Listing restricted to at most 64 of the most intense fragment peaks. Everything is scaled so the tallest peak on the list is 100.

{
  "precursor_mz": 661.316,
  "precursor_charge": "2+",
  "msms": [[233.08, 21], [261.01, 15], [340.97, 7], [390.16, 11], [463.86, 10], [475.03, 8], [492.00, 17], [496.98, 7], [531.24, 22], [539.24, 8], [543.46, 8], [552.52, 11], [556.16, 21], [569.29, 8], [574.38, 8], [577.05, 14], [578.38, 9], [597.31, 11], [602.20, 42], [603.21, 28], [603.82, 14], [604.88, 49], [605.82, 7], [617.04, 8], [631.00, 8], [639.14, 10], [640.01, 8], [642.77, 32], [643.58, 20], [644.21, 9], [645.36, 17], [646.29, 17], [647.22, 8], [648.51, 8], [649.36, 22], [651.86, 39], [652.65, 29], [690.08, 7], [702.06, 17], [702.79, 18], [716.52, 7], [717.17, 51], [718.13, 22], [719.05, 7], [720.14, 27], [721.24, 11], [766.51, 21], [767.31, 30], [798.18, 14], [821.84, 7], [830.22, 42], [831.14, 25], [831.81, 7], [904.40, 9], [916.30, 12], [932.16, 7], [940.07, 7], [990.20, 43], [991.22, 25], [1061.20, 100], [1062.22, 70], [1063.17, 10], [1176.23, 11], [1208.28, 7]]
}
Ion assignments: 390.16 y3 +GWK, 602.20 y5 +PD, 717.17 y6 +D, 830.22 y7 +L, 990.20 y8 +C[Carbamidomethyl], 1061.20 y9 +A, 531.24 y9++, 1208.28 y10 +F, 604.88 y10++, 261.01 b2 +IF, 492.00 b4 +AC[Carbamidomethyl], 720.14 b6 +LD, 932.16 b8 +PD, 475.03 b4-NH3, 702.06 b6-H2O, 233.08 a2, 651.86 prec-H2O++, 718.13 y6 isotope, 721.24 b6 isotope, 831.14 y7 isotope, 991.22 y8 isotope, 1062.22 y9 isotope
Match: IFAC[Carbamidomethyl]LDPDGWK
Chance of being right: 0.99
Could also be: none
Mods: carbamidomethylation on C4
Formula: C61H88N14O17S
Bond coverage: 7 of 10
Precursor neutral mass: 1320.617 Da

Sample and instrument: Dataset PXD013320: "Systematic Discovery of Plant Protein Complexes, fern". Species sampled: Ceratopteris richardii. Sample conditions: run type: fraction series; material: frond extract; extract: native extract, size exclusion chromatography. Proteolysis was carried out with trypsin. The peptides were measured on Orbitrap Fusion. The fragment scans are low resolution (about ±0.5 m/z).